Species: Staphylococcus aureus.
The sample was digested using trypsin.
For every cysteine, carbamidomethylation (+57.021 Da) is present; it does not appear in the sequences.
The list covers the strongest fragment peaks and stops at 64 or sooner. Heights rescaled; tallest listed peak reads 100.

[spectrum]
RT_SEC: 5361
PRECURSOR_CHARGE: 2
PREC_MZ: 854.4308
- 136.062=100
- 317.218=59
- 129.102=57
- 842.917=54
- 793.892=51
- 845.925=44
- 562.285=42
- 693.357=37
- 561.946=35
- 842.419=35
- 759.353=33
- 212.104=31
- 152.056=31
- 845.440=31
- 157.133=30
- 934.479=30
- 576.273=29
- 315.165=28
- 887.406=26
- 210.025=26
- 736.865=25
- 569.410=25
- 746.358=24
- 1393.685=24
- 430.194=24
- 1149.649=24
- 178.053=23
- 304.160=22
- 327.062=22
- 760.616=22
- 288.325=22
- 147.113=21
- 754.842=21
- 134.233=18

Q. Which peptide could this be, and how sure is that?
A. KADDETVQKFNDGLK
Probability correct: 99%

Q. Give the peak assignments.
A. y1-H2O (129.102); y1 (147.113); b3 (315.165); y3 (317.218); b4 (430.194); y6 (693.357); y13-NH3^2 (746.358); b7 (759.353); parent-NH3^2 (845.925); b8 (887.406); y12 (1393.685)